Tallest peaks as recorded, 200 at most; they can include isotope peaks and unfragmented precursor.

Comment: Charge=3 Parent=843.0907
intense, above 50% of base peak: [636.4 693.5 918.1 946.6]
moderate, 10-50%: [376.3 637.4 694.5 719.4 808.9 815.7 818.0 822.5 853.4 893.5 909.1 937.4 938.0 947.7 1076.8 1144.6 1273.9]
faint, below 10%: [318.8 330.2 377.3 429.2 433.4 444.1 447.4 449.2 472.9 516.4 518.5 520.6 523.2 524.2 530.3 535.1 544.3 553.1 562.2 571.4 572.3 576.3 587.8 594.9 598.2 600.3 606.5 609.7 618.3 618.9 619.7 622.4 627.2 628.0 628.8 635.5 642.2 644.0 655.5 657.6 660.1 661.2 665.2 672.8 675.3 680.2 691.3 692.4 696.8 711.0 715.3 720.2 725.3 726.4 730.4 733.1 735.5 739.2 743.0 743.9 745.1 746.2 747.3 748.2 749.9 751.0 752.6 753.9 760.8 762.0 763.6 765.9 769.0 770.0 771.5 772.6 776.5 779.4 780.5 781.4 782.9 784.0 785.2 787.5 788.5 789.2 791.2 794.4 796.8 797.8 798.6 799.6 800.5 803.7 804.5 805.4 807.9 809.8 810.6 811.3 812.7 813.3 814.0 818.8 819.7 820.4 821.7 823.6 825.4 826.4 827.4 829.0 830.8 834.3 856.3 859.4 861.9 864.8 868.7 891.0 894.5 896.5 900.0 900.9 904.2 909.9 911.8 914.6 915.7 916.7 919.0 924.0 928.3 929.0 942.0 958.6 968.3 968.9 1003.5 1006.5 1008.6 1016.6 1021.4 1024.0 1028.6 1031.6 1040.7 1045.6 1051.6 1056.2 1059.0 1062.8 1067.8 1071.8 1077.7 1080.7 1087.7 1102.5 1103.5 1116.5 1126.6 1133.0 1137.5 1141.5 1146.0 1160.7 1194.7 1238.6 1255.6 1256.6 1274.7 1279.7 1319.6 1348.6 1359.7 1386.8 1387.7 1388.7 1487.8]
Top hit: LSVSGRDENSVELTM[Oxidation]AEGPYK[TMT6plex]
How sure: very strong, 99%
Mods: oxidation on M15 and a TMT 6/10/11-plex tag on K21; Calculated mass: 2526.2475 Da; Precursor error: +1.1 ppm; Intensity explained: 49%; Bonds covered: 10 of 20; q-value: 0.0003; Species: Homo sapiens
Fragment matches: 376.3 (y1), 377.3 (y1 isotope), 636.4 (y3), 693.5 (y4), 694.5 (y4 isotope), 808.9 (b15-H2O^2+), 818.0 (b15^2+), 822.5 (y5), 823.6 (y5 isotope), 827.4 (b8-NH3), 853.4 (b16^2+), 893.5 (y6), 894.5 (y6 isotope), 909.1 (b17-H2O^2+), 918.1 (b17^2+), 937.4 (b18-H2O^2+), 946.6 (b18^2+), 958.6 (b9), 1040.7 (y7), 1045.6 (b10), 1067.8 (b20-H2O^2+), 1076.8 (b20^2+), 1141.5 (y8), 1144.6 (b11), 1487.8 (b14)

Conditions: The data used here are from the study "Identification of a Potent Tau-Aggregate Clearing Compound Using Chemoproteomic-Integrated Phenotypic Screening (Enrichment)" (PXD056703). Species sampled: Homo sapiens. Recorded for this sample: strain: SH-SY5Y; material: cell lysate; extract: streptavidin enrichment of probe-labelled proteins. Digestion protease: trypsin. Acquisition details: instrument Orbitrap Fusion Lumos, fragmentation CID. Expect fragment mass errors of up to 0.5 m/z.